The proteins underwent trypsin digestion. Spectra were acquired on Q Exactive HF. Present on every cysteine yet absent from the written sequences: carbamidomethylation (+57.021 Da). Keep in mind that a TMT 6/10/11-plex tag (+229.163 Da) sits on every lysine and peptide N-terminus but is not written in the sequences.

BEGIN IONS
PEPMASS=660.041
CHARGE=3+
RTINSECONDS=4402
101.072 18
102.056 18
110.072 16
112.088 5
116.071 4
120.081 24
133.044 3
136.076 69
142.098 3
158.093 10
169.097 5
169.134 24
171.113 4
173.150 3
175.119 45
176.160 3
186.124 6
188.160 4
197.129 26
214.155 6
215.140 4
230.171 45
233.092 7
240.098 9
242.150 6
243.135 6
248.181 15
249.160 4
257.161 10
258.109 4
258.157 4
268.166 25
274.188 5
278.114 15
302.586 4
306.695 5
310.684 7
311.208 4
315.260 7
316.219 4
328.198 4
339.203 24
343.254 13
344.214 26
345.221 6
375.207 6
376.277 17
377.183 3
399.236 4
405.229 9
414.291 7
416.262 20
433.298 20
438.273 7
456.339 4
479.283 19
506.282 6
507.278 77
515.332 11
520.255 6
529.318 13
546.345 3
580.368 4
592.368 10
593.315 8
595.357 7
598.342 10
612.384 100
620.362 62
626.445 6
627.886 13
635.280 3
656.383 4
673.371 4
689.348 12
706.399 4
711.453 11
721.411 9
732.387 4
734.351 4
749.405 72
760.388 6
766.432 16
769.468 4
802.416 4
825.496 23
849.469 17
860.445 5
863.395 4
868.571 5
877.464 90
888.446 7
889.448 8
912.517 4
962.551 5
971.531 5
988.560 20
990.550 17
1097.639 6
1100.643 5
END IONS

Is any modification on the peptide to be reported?
Modifications to report: none.

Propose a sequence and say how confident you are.
NYLEQIYNVPVAAVR [0.99]

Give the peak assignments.
101.072 -> immonium Q, 102.056 -> immonium E, 112.088 -> immonium R-NH3, 136.076 -> immonium Y, 158.093 -> y1-NH3, 169.134 -> int VP-CO, 171.113 -> int VA, 175.119 -> y1, 197.129 -> int VP, 214.155 -> int QI-CO, 215.140 -> int LE-CO, 230.171 -> cleaved tag, 240.098 -> int EQ-H2O, 242.150 -> int QI, 243.135 -> int LE, 257.161 -> y2-NH3, 258.109 -> int EQ, 268.166 -> int PVA, 274.188 -> y2, 278.114 -> int YN, 306.695 -> y6++, 316.219 -> a1, 328.198 -> y3-NH3, 339.203 -> int PVAA, 344.214 -> b1, 345.221 -> y3, 377.183 -> int YNV, 399.236 -> y4-NH3, 416.262 -> y4, 438.273 -> int PVAAV, 479.283 -> a2, 507.278 -> b2, 515.332 -> y5, 592.368 -> a3, 595.357 -> y6-NH3, 612.384 -> y6, 620.362 -> b3, 711.453 -> y7, 721.411 -> a4, 749.405 -> b4, 825.496 -> y8, 849.469 -> a5, 860.445 -> b5-NH3, 877.464 -> b5, 962.551 -> a6, 971.531 -> y9-NH3, 988.560 -> y9, 990.550 -> b6

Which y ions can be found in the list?
y1, y2, y3, y4, y5, y6, y7, y8 and y9.